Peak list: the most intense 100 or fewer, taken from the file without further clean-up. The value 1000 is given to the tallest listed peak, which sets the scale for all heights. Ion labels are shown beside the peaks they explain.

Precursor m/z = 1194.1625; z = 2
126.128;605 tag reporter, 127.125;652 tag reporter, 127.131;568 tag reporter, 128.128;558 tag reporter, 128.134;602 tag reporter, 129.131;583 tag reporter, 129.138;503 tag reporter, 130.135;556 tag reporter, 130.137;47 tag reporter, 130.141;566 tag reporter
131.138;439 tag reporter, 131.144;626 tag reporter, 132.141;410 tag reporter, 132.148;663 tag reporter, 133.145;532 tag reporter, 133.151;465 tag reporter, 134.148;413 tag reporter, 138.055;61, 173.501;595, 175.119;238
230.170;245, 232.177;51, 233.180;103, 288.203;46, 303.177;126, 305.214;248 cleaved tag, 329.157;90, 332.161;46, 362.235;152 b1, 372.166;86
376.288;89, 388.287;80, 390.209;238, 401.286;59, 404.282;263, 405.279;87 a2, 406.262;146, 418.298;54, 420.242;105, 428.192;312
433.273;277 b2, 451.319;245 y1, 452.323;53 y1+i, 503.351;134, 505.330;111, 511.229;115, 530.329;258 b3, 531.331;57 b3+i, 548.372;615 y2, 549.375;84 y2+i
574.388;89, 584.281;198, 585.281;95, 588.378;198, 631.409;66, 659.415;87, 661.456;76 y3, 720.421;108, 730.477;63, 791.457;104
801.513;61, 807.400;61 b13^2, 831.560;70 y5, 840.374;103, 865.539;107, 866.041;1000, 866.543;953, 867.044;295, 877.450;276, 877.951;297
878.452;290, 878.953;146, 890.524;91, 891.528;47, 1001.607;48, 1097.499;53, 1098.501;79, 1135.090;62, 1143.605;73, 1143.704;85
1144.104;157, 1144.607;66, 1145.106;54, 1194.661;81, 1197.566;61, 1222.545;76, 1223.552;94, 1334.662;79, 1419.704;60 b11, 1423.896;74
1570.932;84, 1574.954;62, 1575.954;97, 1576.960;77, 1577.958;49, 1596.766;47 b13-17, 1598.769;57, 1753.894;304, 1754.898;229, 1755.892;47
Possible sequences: {"[+304.2071]-GAPPSSNIEDFHGLLPK[+304.2071]": 0.99}
Mods: a TMTpro tag on the N-terminus and a TMTpro tag on K17
Calculated monoisotopic mass: 2386.3142 Da
Backbone bonds with an ion: 9 of 16
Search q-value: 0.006

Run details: The origin of the sample is Rattus norvegicus. Conditions of this sample: material: whole brain. Protein digestion was performed with trypsin. Instrument: Orbitrap Fusion, HCD.